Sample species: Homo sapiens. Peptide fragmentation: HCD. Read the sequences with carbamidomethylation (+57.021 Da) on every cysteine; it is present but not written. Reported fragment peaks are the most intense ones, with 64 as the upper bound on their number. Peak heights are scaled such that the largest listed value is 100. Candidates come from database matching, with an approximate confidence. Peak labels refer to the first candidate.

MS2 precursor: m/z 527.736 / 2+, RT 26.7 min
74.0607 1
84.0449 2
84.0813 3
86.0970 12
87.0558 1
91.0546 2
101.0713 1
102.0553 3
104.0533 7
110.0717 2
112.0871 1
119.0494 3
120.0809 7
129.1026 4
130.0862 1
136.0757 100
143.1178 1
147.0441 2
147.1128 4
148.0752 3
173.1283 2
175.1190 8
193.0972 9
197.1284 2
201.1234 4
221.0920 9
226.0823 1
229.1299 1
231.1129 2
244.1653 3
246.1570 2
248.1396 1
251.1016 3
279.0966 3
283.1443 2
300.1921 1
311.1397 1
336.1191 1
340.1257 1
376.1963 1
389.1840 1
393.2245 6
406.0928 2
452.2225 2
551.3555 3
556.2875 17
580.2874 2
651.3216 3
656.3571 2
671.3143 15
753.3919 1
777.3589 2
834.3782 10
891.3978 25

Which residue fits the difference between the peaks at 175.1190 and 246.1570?
They sit 71.0380 apart, and that matches alanine (A) (residue mass 71.0371).

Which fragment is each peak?
y1 +R at 175.1190, y2 +A at 246.1570, y3 +F at 393.2245, y4 +Y at 556.2875, y5 +D at 671.3143, y6 +Y at 834.3782, y7 +G at 891.3978, b2 +YG at 221.0920, y2-17 at 229.1299, y3-17 at 376.1963, a2 at 193.0972, internal YD-28 at 251.1016, internal YD at 279.0966, internal YF-28 at 283.1443, internal YF at 311.1397, internal GYD at 336.1191, imm(R-17) at 112.0871, imm(F) at 120.0809, imm(Y) at 136.0757

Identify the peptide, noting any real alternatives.
YGYDYFAR
Match probability: 99%

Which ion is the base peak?
The identity of the m/z 136.0757 peak is imm(Y): the immonium ion of tyrosine.

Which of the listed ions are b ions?
b2.